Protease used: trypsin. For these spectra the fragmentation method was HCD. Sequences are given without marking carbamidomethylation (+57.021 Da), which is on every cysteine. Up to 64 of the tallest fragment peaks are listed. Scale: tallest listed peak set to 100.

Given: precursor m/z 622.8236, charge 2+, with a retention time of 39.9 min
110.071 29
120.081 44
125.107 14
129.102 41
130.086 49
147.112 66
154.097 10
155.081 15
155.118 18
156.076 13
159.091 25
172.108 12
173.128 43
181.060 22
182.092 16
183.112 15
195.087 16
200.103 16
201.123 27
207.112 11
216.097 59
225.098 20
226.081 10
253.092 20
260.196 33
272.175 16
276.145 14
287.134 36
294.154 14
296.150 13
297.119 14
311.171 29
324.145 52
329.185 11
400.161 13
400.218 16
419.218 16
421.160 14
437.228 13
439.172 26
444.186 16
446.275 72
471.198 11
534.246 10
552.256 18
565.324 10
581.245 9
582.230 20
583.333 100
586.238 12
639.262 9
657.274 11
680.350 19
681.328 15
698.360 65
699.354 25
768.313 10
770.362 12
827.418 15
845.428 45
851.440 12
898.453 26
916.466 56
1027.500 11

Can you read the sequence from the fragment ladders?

Precursor (2+) at m/z 622.8236: neutral mass 1243.633 Da.

y series, C-terminal end first, starting from the mass of water plus a proton (19.018):
y1 147.112: +128.094 = K
y2 260.196: +113.084 = L/I
y3 446.275: +186.079 = W
y4 583.333: +137.058 = H
y5 698.360: +115.027 = tentatively D
y6 845.428: +147.068 = F
y7 916.466: +71.038 = A
The whole peptide (MH+) lies 328.17 above the last y ion, matching residues not identified by this step

b ions read from the N-terminal end; the starting point is a proton (1.007):
b2 201.123: +200.116 = a gap that fits L/I + S, or T + V (order open)
b3 329.185: +128.062 = Q
b4 400.218: +71.033 = A

These steps get as far as [gap 200.116]QAF[gap 115.027]HWLK, leaving the gaps open. Leu and Ile weigh the same, so both are written L.

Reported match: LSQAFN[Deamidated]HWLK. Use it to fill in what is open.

The gap of 200.116 is LS, calculated 200.116.
The gap of 115.027 is N[Deamidated], calculated 115.027.
The whole peptide comes to 1243.635 Da, against 1243.633 measured.

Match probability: 99%
Interpreted peaks: 110.071 -> imm(H) | 120.081 -> imm(F) | 129.102 -> y1-H2O | 130.086 -> y1-NH3 | 147.112 -> y1 | 159.091 -> imm(W) | 172.108 -> internal QA-CO | 173.128 -> a2 | 183.112 -> b2-H2O | 200.103 -> internal QA | 201.123 -> b2 | 216.097 -> internal SQ | 225.098 -> internal N[Deamidated]H-CO | 253.092 -> internal N[Deamidated]H | 260.196 -> y2 | 287.134 -> internal SQA | 296.150 -> internal HW-CO | 311.171 -> b3-H2O | 324.145 -> internal HW | 329.185 -> b3 | 400.161 -> internal FN[Deamidated]H | 400.218 -> b4 | 437.228 -> internal HWL | 439.172 -> internal N[Deamidated]HW | 446.275 -> y3 | 471.198 -> internal AFN[Deamidated]H | 552.256 -> internal N[Deamidated]HWL | 565.324 -> y4-H2O | 583.333 -> y4 | 586.238 -> internal FN[Deamidated]HW | 681.328 -> y5-NH3 | 698.360 -> y5 | 845.428 -> y6 | 916.466 -> y7 | 1027.500 -> y8-NH3